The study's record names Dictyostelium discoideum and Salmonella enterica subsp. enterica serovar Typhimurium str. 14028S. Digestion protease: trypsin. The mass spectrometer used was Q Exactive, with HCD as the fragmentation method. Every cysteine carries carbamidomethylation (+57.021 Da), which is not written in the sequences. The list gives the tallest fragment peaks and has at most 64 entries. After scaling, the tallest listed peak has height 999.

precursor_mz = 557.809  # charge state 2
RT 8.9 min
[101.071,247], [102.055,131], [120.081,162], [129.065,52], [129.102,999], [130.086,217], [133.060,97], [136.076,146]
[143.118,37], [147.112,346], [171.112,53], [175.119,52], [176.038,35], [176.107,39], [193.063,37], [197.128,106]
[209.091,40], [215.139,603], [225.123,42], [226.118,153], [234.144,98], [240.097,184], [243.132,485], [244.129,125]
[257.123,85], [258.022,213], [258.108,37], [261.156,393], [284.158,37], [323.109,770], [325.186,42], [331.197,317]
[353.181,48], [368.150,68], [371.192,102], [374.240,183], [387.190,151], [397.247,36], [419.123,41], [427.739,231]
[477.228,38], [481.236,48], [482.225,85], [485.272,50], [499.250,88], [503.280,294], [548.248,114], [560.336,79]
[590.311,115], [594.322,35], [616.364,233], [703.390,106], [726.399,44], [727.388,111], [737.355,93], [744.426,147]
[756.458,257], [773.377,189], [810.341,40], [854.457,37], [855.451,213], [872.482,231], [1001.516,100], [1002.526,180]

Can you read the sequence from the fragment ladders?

Precursor m/z 557.809 at 2+ works out to 1113.603 Da neutral mass.

y ladder, starting at 19.018 for water plus a proton, read from the C-terminus:
y1 147.112: +128.094 = K
y2 261.156: +114.044 = N
y3 374.240: +113.084 = L/I
y4 503.280: +129.040 = E
y5 616.364: +113.084 = L/I
y6 744.426: +128.062 = Q
y7 872.482: +128.056 = Q
y8 1001.516: +129.034 = E
Taking the last y ion from MH+ leaves 113.09 = L/I

The b series goes from the N-terminus, and its starting value is a proton (1.007):
b2 243.132: +242.125 = perhaps E + L/I, or K + N (order unknown)
b3 371.192: +128.060 = Q
b4 499.250: +128.058 = Q
b? 854.457: +355.207 = an unassigned stretch
The whole peptide (MH+ - H2O) lies 242.14 above the last b ion, matching perhaps E + L/I, or K + N (order unknown)

The matched peptide reads LEQQIELNK and has a calculated mass of 1113.603 Da. Telling L from I takes more than these masses.

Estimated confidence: very strong
Peaks accounted for: 147.11: y1, 261.16: y2, 374.24: y3, 503.28: y4, 616.36: y5, 744.43: y6, 872.48: y7, 1001.52: y8, 243.13: b2, 371.19: b3, 499.25: b4, 854.46: b7, 129.10: y1-H2O, 130.09: y1-NH3, 244.13: y2-NH3, 485.27: y4-H2O, 727.39: y6-NH3, 855.45: y7-NH3, 427.74: y7-H2O^2, 225.12: b2-H2O, 353.18: b3-H2O, 481.24: b4-H2O, 482.23: b4-NH3, 594.32: b5-H2O, 215.14: a2, 240.10: int. EQ-H2O, 257.12: int. QQ, 258.11: int. EQ, 101.07: immonium Q, 102.06: immonium E